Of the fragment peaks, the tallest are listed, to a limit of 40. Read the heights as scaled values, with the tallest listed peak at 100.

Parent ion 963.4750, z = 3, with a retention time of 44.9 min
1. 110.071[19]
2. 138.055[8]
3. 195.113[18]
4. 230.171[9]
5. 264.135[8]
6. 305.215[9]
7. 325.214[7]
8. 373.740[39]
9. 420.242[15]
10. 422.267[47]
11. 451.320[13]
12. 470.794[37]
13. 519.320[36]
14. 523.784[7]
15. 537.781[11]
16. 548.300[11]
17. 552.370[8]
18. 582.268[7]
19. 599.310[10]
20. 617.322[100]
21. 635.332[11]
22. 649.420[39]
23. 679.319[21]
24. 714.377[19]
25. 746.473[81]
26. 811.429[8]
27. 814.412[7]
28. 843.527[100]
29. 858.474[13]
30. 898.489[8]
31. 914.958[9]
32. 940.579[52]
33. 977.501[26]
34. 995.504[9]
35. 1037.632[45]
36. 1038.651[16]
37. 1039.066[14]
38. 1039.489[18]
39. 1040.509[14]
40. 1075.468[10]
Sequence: (tmtpro)-DQS(ph)PPPS(ph)PPPSYHPPPPPTK(tmtpro) - fairly confident, 85% / another sequence or form - doubtful, 15%
Calculated mass: 2887.3844 Da | Mass error: +6.5 ppm | Share of listed intensity explained: 79% | Protein match: NHS-like protein 3 (NHSL3, Q9P206) | Residues: 667-686 | Order taken from the database: S3-S7, P8-H13
Assignments: {"451.320": "y1+", "552.370": "y2+", "649.420": "y3+", "325.214": "y3++", "746.473": "y4+", "373.740": "y4++", "843.527": "y5+", "422.267": "y5++", "940.579": "y6+", "470.794": "y6++", "1037.632": "y7+", "519.320": "y7++", "858.474": "y13++", "420.242": "b1+", "548.300": "b2+", "617.322": "b3-H3PO4+", "714.377": "b4-H3PO4+", "811.429": "b5-H3PO4+", "195.113": "internal-PP", "582.268": "internal-PPSYH", "679.319": "internal-PPPSYH", "110.071": "imm. H", "305.215": "whole tag"}

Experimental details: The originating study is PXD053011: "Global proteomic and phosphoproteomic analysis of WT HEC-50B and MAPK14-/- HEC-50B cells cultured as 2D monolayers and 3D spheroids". Organism: Homo sapiens. Sample details: strain: HEC-50B; material: cells; time: 12 days culture; extract: phosphopeptides (Fe-NTA enrichment); mixed conditions: wild type and MAPK14 knockout, 2D monolayer and 3D spheroid; fraction: 3. Protein digestion was performed with trypsin. How were the spectra acquired? On Orbitrap Exploris 480, using HCD.